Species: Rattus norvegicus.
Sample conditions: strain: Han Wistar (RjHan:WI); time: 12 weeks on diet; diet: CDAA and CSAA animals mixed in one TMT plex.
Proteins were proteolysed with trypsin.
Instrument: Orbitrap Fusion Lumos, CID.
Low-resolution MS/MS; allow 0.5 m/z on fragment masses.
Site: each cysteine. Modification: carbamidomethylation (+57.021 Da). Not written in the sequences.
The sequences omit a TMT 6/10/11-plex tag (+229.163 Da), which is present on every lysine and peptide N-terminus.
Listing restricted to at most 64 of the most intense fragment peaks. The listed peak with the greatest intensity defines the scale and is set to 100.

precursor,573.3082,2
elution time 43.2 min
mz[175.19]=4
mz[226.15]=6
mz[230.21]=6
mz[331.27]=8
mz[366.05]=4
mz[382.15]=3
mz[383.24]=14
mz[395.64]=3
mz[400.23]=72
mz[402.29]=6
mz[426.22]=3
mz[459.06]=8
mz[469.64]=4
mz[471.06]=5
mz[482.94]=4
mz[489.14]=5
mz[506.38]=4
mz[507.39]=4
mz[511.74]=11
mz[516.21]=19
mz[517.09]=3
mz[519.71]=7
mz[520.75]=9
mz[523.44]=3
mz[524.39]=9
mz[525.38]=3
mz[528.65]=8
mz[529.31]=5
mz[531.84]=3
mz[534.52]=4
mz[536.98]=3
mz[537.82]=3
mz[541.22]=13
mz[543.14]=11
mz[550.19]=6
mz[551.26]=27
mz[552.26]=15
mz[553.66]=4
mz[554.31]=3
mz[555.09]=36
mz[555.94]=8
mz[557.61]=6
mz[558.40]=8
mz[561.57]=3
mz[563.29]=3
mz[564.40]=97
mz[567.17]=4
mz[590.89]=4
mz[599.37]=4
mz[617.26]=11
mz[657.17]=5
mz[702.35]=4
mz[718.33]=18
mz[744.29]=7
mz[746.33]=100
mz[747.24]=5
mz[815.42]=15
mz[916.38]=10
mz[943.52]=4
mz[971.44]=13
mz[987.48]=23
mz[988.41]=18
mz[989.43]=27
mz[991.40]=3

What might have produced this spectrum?
TASQEPQR (confidence 0.99)

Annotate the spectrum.
175.19 y_1+; 331.27 b_1+; 382.15 y_3-H2O+; 383.24 y_3-NH3+; 400.23 y_3+; 402.29 b_2+; 529.31 y_4+; 564.40 precursor-H2O++; 599.37 b_4-H2O+; 617.26 b_4+; 718.33 a_5+; 744.29 y_6+; 746.33 b_5+; 747.24 b_5+ M+1; 815.42 y_7+; 943.52 a_7+; 971.44 b_7+

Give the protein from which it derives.
von Willebrand factor (Vwf, Q62935), residues 160 to 167 (shared; other genes: 1).